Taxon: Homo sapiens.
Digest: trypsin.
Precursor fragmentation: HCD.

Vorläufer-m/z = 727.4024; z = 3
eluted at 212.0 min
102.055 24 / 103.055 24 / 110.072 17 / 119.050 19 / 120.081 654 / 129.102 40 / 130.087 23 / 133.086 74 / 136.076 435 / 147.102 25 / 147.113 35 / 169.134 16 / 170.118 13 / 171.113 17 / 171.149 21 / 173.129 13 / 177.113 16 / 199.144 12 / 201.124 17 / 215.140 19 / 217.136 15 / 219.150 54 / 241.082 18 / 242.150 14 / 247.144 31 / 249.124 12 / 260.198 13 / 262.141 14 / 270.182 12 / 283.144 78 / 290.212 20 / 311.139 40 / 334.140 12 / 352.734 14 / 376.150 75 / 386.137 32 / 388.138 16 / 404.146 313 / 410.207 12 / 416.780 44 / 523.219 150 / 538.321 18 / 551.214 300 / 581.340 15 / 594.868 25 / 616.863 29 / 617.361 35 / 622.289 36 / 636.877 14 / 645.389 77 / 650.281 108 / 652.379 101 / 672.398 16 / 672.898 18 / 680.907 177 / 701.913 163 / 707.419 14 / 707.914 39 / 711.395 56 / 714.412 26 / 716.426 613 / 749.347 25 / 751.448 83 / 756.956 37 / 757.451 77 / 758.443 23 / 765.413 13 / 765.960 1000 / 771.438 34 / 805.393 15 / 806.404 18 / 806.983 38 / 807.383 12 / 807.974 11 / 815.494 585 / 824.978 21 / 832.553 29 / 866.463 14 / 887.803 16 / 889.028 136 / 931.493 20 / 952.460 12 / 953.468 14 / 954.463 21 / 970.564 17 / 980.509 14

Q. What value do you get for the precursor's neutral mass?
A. 2179.185 Da, obtained as 3 × (m/z − 1.00728).

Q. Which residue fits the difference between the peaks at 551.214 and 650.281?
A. The spacing comes out at 99.067. That corresponds to valine (V), residue mass 99.068.

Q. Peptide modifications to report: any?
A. Yes, it carries cyclisation to pyroglutamate on the N-terminus.

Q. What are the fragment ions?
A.
147.113 y1 +K
832.553 y6
416.780 y6^2+
538.321 y8^2+ +QD
594.868 y9^2+ +L
645.389 y10^2+ +T
680.907 y11^2+ +A
716.426 y12^2+ +A
765.960 y13^2+ +V
815.494 y14^2+ +V
889.028 y15^2+ +F
970.564 y16^2+ +Y
241.082 b2 +[-17.0265]-QE
404.146 b3 +Y
551.214 b4 +F
650.281 b5 +V
749.347 b6 +V
129.102 y1-H2O
130.087 y1-NH3
636.877 y10-NH3^2+
672.398 y11-NH3^2+
707.419 y12-H2O^2+
707.914 y12-NH3^2+
756.956 y13-H2O^2+
757.451 y13-NH3^2+
806.983 y14-NH3^2+
386.137 b3-H2O
376.150 a3
523.219 a4
622.289 a5
171.113 internal VA
171.149 internal VV-CO
199.144 internal VV
215.140 internal TL
219.150 internal FV-CO
242.150 internal LQ
247.144 internal FV
270.182 internal VVA
283.144 internal YF-CO
311.139 internal YF
410.207 internal YFV
102.055 imm(E)
120.081 imm(F)
136.076 imm(Y)
672.898 y11-NH3^2+ isotope

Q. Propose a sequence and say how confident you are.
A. [-17.0265]-QEYFVVAATLQDIIRRFK
How sure: 0.99
Alternatives: -

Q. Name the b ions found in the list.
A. b2, b3, b4, b5 and b6.

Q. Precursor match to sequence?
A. The theoretical value, m/z 727.4003, yields a relative error of +2.9 ppm.

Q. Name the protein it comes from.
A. Glycogen phosphorylase, brain form (PYGB, P11216), residues 296 to 313 (not unique: other genes encoding it, 2).